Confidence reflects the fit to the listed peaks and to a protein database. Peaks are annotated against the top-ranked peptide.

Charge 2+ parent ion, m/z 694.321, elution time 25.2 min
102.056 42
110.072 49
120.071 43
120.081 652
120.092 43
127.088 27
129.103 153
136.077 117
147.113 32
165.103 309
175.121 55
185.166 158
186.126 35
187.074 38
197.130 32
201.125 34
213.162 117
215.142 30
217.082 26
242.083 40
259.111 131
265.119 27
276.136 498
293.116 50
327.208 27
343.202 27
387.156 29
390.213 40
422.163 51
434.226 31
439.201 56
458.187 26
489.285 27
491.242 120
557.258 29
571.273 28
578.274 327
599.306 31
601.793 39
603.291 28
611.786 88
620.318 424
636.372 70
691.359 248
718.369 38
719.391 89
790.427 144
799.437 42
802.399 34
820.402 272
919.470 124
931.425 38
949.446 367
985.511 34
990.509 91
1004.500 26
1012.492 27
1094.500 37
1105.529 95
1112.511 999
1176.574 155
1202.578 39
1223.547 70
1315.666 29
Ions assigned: y1 +R (175.121), y5 (491.242), y6 +S (578.274), y7 +L (691.359), y8 +E (820.402), y9 +E (949.446), y10 +Y (1112.511), b2 +FQ (276.136), b3 +Y (439.201), y8-H2O (802.399), y10-H2O (1094.500), y11-NH3 (1223.547), y11-H2O^2 (611.786), b2-NH3 (259.111), int(LS) (201.125), int(YE-CO) (265.119), int(YE) (293.116), imm E (102.056), imm F (120.081), imm Y (136.077)
Candidate: FQYEELSGGMAR
Est. probability: 99%
Elemental formula: C60H90N16O20S
Monoisotopic mass: 1386.6238 Da
Matched intensity: 58%
Backbone bonds with an ion: 7 of 11
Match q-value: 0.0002
Precursor neutral mass: 1386.627 Da
Residues the ladder does not order: F1-Q2, G8-A11
Another precursor seems to contribute: VLADAEAVPGFSGR (2+), giving b2 (213.162), b6 (599.306), y6 (620.318), y7 (719.391), y8 (790.427), y9 (919.470), y10 (990.509), y11 (1105.529), y12 (1176.574)

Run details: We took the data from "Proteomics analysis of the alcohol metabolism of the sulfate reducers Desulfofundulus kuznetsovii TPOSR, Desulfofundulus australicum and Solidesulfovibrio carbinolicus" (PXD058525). Conditions of this sample: material: cells; genotype: wild type; treatment: electron donor: ethanol; dose: 20 mM; medium: sulfate basal medium with cobalt and vitamin B12; time: mid-exponential phase. Proteins were subjected to digestion with trypsin. The peptide ions were fragmented by HCD; the mass spectrometer was Orbitrap Exploris 480.